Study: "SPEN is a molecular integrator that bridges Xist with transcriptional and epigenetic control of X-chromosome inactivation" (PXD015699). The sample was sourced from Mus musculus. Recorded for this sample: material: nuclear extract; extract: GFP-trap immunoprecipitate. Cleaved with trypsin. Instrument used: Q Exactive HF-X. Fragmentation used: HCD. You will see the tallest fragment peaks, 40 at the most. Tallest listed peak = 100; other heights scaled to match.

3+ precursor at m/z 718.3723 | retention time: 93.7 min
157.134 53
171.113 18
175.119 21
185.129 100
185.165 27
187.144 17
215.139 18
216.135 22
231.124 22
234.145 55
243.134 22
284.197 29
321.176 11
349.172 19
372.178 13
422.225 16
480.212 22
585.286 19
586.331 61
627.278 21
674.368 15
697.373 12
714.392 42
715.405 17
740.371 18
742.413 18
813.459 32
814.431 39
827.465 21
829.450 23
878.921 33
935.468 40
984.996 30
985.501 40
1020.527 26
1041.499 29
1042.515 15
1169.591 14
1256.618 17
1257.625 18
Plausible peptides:
  IAVLEEELSKATELFMDSK | confident
Chemical formula: C95H157N21O33S | Monoisotopic mass: 2152.0973 Da | Error: -1.1 ppm | From protein: Kinesin-like protein KIF11 (Kif11, Q6P9P6) | Organism: Mus musculus | Order not shown by the fragments: E5-L8, A11-E13, S18-K19
Peaks accounted for:
234.145 y2
349.172 y3
480.212 y4
627.278 y5
740.371 y6
1041.499 y9
1169.591 y10
1256.618 y11
878.921 y15(2+)
935.468 y16(2+)
984.996 y17(2+)
1020.527 y18(2+)
185.129 b2
284.197 b3
216.135 y2-H2O
157.134 a2
171.113 internal AV
215.139 internal LE-CO
243.134 internal LE
372.178 internal LEE
985.501 y17(2+) 13C
1257.625 y11 13C